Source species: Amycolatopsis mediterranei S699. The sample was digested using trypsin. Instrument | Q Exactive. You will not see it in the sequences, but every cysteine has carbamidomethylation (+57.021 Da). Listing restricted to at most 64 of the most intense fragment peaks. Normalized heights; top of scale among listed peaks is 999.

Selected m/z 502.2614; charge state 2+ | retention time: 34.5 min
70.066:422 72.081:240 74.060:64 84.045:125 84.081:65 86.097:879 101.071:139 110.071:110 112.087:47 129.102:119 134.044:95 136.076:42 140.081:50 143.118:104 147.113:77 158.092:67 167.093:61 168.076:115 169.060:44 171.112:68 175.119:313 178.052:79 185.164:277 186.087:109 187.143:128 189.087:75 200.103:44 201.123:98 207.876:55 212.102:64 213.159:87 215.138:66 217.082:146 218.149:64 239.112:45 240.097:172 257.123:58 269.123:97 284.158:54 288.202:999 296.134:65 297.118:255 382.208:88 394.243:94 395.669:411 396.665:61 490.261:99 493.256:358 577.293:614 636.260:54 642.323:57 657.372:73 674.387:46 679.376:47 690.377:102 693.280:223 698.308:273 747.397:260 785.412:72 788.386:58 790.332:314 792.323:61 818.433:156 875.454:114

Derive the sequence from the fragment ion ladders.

Precursor record: m/z 502.2614 | charge 2+ | neutral mass 1002.508 Da.

Starting from water plus a proton (19.018), the y series reads from the C-terminus:
y1 175.119: +156.101 = R
y2 288.202: +113.083 = L/I
y4 490.261: +202.059 = tentatively A + M, or D + S, order unknown
y5 577.293: +87.032 = S
y6 690.377: +113.084 = L/I
y7 747.397: +57.020 = G
y8 818.433: +71.036 = A
y9 875.454: +57.021 = G
Difference between MH+ and the last y ion: 128.06 = Q

Reading the b ions from the N-terminus, with a proton (1.007) as the start:
b2 186.087: +185.080 = tentatively A + N, or G + Q, order unknown
b3 257.123: +71.036 = A

Combined: QGAGLS<202.059>LR. These steps give only the mass of each gap. Mass does not tell L from I, so L stands for either.

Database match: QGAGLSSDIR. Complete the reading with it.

202.059: SD, 202.059 by calculation
Calculated mass 1002.509 Da; observed 1002.508 Da.

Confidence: high
Matched peaks: y2 at 288.202; imm. L/I at 86.097; y5 at 577.293; precursor-H2O++ at 493.256; y1 at 175.119; b8-H2O at 698.308; y7 at 747.397; b4-NH3 at 297.118; b3-NH3 at 240.097; y8 at 818.433; a1 at 101.071; imm. Q-NH3 at 84.045; b2-H2O at 168.076; y9 at 875.454; b2 at 186.087; int GL-CO at 143.118; y6 at 690.377; y4 at 490.261; int LS at 201.123; int GL at 171.112; a2 at 158.092; b4-H2O at 296.134; b3 at 257.123; imm. R-NH3 at 112.087; b3-H2O at 239.112; b2-NH3 at 169.060